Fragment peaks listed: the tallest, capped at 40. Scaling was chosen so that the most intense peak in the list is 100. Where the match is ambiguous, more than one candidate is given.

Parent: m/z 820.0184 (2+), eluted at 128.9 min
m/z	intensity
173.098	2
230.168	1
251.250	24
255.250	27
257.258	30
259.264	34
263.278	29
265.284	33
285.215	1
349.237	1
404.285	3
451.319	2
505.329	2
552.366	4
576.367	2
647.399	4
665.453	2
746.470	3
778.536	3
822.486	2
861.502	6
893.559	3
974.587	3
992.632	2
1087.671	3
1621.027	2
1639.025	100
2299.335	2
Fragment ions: 451.319 is y1, 552.366 is y2, 665.453 is y3, 778.536 is y4, 893.559 is y5, 992.632 is y6, 404.285 is b1, 505.329 is b2, 576.367 is b3, 647.399 is b4, 746.470 is b5, 861.502 is b6, 974.587 is b7, 1087.671 is b8, 1639.025 is p
ID: [+304.2071]-VTAAVDLITK[+304.2071] [90%]
Mods: a TMTpro tag on the N-terminus and a TMTpro tag on K10
Chemical formula: C62[13C]14H133N13[15N]4O21
Calculated mass: 1638.0213 Da
Precursor error: +0.6 ppm
Bonds covered: 9 of 9
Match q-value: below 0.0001
Neutral mass: 1638.022 Da
Order taken from the database: none

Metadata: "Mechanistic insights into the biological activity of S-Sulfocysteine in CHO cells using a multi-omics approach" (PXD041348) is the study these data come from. The sample analysed here came from Cricetulus griseus. Sample conditions: run type: fraction series; strain: CHO-K1 GS; material: cells; extract: tryptic peptides, high pH reversed-phase fraction; fraction: fraction 3. Protease: trypsin. MS/MS acquired on timsTOF Pro.